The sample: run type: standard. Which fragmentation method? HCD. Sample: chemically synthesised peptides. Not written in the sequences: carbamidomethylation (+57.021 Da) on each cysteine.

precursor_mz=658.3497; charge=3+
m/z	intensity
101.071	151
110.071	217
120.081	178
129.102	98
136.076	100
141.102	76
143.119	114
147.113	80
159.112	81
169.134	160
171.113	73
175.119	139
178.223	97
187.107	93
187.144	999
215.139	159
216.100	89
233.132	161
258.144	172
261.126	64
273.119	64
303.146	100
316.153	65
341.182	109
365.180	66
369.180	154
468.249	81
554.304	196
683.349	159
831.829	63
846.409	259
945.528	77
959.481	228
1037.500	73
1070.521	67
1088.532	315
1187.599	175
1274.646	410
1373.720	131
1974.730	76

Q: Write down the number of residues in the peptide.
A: 17 residues in total.

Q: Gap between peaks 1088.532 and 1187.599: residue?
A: For a gap of 99.067, the match is valine (V), with residue mass 99.068.

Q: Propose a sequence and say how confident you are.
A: TIQSGLVSVELYEHLER [almost certain]

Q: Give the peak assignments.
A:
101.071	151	imm(Q)
110.071	217	imm(H)
120.081	178	?
129.102	98	?
136.076	100	imm(Y)
141.102	76	?
143.119	114	int GL-CO
147.113	80	?
159.112	81	int VS-CO
169.134	160	?
171.113	73	int GL
175.119	139	y1
178.223	97	?
187.107	93	int VS
187.144	999	a2
215.139	159	b2
216.100	89	int QS
233.132	161	?
258.144	172	int SGL
261.126	64	?
273.119	64	int QSG
303.146	100	?
316.153	65	int SVE
341.182	109	?
365.180	66	?
369.180	154	?
468.249	81	?
554.304	196	y4
683.349	159	y5
831.829	63	?
846.409	259	y6
945.528	77	?
959.481	228	y7
1037.500	73	?
1070.521	67	y8-H2O
1088.532	315	y8
1187.599	175	y9
1274.646	410	y10
1373.720	131	y11
1974.730	76	?

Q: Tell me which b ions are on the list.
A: b2.